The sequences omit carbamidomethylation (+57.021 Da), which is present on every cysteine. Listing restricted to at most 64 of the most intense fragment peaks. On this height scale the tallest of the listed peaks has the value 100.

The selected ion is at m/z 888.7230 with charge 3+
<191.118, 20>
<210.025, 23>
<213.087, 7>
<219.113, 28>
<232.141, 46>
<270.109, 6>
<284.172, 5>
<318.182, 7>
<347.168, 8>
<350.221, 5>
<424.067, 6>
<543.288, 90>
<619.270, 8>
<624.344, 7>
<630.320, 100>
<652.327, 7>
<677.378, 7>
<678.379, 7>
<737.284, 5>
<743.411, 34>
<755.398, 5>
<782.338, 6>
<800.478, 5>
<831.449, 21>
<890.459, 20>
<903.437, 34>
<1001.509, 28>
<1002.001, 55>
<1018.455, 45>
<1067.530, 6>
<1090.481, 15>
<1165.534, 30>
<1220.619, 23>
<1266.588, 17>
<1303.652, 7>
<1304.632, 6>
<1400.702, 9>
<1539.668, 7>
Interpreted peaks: y2+ = 232.141 | y3+ = 347.168 | y5+ = 543.288 | y6+ = 630.320 | y7+ = 743.411 | y8+ = 903.437 | y9+ = 1018.455 | y10+ = 1165.534 | y11+ = 1266.588 | y14+ = 1539.668 | b2+ = 219.113 | b3+ = 318.182 | a2+ = 191.118
Candidate peptides:
1) AFVNGEYSDAASGETFDCLSPVDGR | 99%
Modifications: only the fixed ones | Calculated mass: 2663.1446 Da | Share of listed intensity explained: 61% | Backbone bonds with an ion: 12 of 24 | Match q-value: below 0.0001 | Stretches of unproven order: A1-F2, N4-A11, S12-E14, P21-V22, G24-R25

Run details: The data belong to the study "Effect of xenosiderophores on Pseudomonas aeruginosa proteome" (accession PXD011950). Origin (species): Pseudomonas aeruginosa PAO1. Sample details: strain: PAO1; material: cell lysate; medium: iron-starvation medium. The peptides result from digestion with trypsin. Measured on Q Exactive.